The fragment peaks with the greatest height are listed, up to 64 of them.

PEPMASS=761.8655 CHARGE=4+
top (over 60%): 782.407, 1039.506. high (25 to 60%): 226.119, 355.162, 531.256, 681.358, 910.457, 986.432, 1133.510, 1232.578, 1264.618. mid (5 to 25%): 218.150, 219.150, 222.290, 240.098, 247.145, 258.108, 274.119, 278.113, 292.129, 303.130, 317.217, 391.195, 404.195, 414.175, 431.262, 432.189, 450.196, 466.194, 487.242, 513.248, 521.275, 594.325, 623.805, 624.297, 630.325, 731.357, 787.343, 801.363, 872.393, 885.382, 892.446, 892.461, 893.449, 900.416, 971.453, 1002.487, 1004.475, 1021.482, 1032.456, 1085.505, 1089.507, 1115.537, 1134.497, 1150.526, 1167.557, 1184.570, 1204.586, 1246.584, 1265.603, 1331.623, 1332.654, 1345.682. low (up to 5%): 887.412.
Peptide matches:
#1 GTGSFVVTSSMSGHIANFPQEQTSYNVAK (probable)
Molecular formula: C132H202N36O45S
Theoretical neutral mass: 3043.4345 Da
Precursor mass error: -0.5 ppm
Intensity explained: 61%
Bonds covered: 12 of 28
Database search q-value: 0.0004
Protein: L-xylulose reductase (BJF96_g3324, A0A2J8C9H0)
Observed mass: 3043.433 Da
Matched peaks:
- y2, 218.150
- int FV-CO, 219.150
- int PQ, 226.119
- int QE-H2O, 240.098
- int FV, 247.145
- int QE, 258.108
- int GSF-H2O, 274.119
- int YN, 278.113
- int GSF, 292.129
- b4, 303.130
- y3, 317.217
- int PQE, 355.162
- int GSFV, 391.195
- y4, 431.262
- b5-H2O, 432.189
- b5, 450.196
- int TSYN, 466.194
- b6-H2O, 531.256
- y5, 594.325
- y11-H2O(2+), 623.805
- y11-NH3(2+), 624.297
- b7-H2O, 630.325
- y6, 681.358
- y7, 782.407
- y8-H2O, 892.446
- y8, 910.457
- y9, 1039.506
- y10, 1167.557
- y11, 1264.618

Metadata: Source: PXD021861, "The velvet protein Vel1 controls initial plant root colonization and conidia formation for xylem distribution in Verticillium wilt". Sample from Verticillium dahliae JR2. Recorded for this sample: strain: JR2; material: mycelium; medium: potato dextrose medium; time: 72 h growth; extract: GFP-Trap affinity pull-down. Proteins were digested with trypsin. Analysis was carried out on Q Exactive HF. Processing: isotope clusters collapsed and converted to charge 1; other peaks left as measured.